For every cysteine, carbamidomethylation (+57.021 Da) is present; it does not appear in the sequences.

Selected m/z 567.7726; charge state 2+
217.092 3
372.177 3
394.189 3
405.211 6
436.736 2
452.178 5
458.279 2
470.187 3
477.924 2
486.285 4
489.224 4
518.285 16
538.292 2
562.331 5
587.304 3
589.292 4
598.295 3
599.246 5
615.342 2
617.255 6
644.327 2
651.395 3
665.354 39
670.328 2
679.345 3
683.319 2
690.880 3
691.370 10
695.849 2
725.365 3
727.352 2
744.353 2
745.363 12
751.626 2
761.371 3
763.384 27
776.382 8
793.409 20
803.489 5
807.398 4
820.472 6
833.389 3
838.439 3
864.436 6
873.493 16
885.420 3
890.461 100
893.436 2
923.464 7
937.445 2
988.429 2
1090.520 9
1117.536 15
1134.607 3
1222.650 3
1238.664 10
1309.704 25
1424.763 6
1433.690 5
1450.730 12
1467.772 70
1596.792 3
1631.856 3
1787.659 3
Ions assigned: y4 518.285, y5 665.354, y6 793.409, y7 890.461, b4 470.187, b5 617.255, b8 988.429, y6-NH3 776.382, y7-H2O++ 436.736, b4-H2O 452.178, b5-H2O 599.246, int(IEE) 372.177, int(PQFIEE) 744.353
Assignment: EDPQFIEEK, probability 99%
Modifications: none | Molecular formula: C50H75N11O19 | Calculated mass: 1133.5241 Da | Explained intensity: 38% | Backbone bonds with an ion: 5 of 8 | Measured neutral mass: 1133.531 Da | Order taken from the database: E1-D2, I6-E8

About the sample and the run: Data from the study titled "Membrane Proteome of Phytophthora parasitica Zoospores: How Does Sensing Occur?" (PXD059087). The sample was obtained from Phytophthora nicotianae. Sample details: material: zoospore flagella membrane fraction; time: zoospore stage; medium: V8 liquid medium, then 2% water agar for 7 days, zoospores released in water; extract: membrane-enriched (Mem-PER), SDS-PAGE gel band in-gel tryptic digest. Enzyme used for proteolysis: trypsin. Instrument of acquisition: timsTOF Pro.